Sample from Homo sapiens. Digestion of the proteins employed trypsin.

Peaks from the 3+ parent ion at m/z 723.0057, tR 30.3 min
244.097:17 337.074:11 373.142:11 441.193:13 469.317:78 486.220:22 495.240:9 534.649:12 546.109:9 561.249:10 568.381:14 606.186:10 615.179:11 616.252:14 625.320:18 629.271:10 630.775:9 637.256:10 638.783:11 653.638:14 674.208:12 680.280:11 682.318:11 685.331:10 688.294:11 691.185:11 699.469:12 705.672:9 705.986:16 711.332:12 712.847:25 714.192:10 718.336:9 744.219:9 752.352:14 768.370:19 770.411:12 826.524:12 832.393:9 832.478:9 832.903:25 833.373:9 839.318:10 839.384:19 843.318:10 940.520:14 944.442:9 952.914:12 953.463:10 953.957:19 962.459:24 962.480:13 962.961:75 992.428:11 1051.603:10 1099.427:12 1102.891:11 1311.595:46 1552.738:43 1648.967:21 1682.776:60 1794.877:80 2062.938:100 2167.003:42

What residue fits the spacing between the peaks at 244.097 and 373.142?
The gap amounts to 129.045; the matching residue is glutamate (E) at residue mass 129.043.

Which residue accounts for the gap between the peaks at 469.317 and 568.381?
Gap 99.064: valine (V), residue mass 99.068.

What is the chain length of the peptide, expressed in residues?
It contains 17 residues.

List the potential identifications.
NEELEQLY[Phospho]QDQEVPKPK
Match confidence: secure

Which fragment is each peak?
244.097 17 b2
337.074 11 ?
373.142 11 b3
441.193 13 ?
469.317 78 y4
486.220 22 b4
495.240 9 ?
534.649 12 ?
546.109 9 ?
561.249 10 ?
568.381 14 y5
606.186 10 ?
615.179 11 internal Y[Phospho]QDQ
616.252 14 ?
625.320 18 ?
629.271 10 ?
630.775 9 ?
637.256 10 ?
638.783 11 ?
653.638 14 ?
674.208 12 ?
680.280 11 ?
682.318 11 ?
685.331 10 ?
688.294 11 ?
691.185 11 ?
699.469 12 ?
705.672 9 ?
705.986 16 ?
711.332 12 ?
712.847 25 y11 2+
714.192 10 ?
718.336 9 ?
744.219 9 ?
752.352 14 ?
768.370 19 y12-NH3 2+
770.411 12 ?
826.524 12 ?
832.393 9 y13-H2O 2+
832.478 9 ?
832.903 25 ?
833.373 9 ?
839.318 10 ?
839.384 19 b7-NH3
843.318 10 ?
940.520 14 y8
944.442 9 ?
952.914 12 ?
953.463 10 y15-H2O 2+
953.957 19 y15-NH3 2+
962.459 24 y15 2+
962.480 13 ?
962.961 75 ?
992.428 11 ?
1051.603 10 ?
1099.427 12 b8
1102.891 11 ?
1311.595 46 y10
1552.738 43 y12
1648.967 21 ?
1682.776 60 ?
1794.877 80 y14
2062.938 100 ?
2167.003 42 precursor

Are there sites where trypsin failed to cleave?
No.

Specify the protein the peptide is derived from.
Pyridoxine-5'-phosphate oxidase (PNPO, Q9NVS9), residues 188 to 204.

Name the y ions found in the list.
y4, y5, y8, y10, y11, y12, y14 and y15.

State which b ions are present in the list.
b2, b3, b4 and b8.